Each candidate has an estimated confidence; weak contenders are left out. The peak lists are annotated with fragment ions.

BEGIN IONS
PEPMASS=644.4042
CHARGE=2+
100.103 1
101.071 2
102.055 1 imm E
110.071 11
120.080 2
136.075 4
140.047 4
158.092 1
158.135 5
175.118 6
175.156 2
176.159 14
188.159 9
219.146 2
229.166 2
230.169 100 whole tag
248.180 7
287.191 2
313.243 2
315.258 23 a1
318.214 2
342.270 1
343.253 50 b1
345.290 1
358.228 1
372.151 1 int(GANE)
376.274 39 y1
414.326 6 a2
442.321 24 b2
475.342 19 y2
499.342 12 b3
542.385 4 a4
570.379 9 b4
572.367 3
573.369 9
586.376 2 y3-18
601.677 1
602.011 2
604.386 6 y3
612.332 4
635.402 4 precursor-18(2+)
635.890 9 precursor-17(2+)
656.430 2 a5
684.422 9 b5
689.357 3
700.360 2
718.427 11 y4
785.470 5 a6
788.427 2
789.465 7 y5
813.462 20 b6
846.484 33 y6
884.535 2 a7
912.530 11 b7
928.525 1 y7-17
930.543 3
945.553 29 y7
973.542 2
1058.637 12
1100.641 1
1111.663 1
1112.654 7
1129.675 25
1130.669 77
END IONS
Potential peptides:
  (+229.16)-LVGANEVK(+229.16) 0.99
Modified residues: a TMT 6/10/11-plex tag on the N-terminus and a TMT 6/10/11-plex tag on K8 | Elemental formula: C52[13C]8H104N12[15N]2O16 | Calculated monoisotopic mass: 1286.7964 Da | Mass error: -2.0 ppm | Explained intensity: 65% | Protein's organism: Nematostella vectensis | Precursor neutral mass: 1286.794 Da | Residues whose order the peaks leave open: none

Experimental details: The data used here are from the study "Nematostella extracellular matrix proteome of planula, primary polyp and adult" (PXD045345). The sample analysed here came from Nematostella vectensis. Experimental condition: material: decellularized mesoglea (extracellular matrix). Digestion was done with trypsin. Spectra were acquired on Q Exactive.